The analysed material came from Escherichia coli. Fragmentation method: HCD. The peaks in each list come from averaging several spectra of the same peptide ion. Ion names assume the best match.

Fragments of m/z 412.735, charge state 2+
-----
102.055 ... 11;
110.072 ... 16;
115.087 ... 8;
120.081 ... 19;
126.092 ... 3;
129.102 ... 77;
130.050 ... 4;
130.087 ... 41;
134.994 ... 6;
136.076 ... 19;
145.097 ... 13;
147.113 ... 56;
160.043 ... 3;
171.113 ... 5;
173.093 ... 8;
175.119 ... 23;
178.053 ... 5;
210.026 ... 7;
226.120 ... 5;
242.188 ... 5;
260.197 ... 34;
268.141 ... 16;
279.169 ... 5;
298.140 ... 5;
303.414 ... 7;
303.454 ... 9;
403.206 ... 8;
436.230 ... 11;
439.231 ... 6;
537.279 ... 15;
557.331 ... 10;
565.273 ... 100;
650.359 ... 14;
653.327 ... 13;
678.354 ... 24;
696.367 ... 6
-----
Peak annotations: 147.113 y1, 260.197 y2, 557.331 y5, 279.169 y5++, 268.141 b2, 436.230 b4, 565.273 b5, 678.354 b6, 129.102 y1-H2O, 130.087 y1-NH3, 242.188 y2-H2O, 537.279 a5, 650.359 a6, 298.140 internal PAE, 102.055 imm(E)
Interpretation: Q(-17.03)RPAEIK
Certainty: 99%
Modifications: cyclisation to pyroglutamate on Q1 | Elemental formula: C36H61N11O11 | Calculated mass: 823.4552 Da | Intensity explained: 69%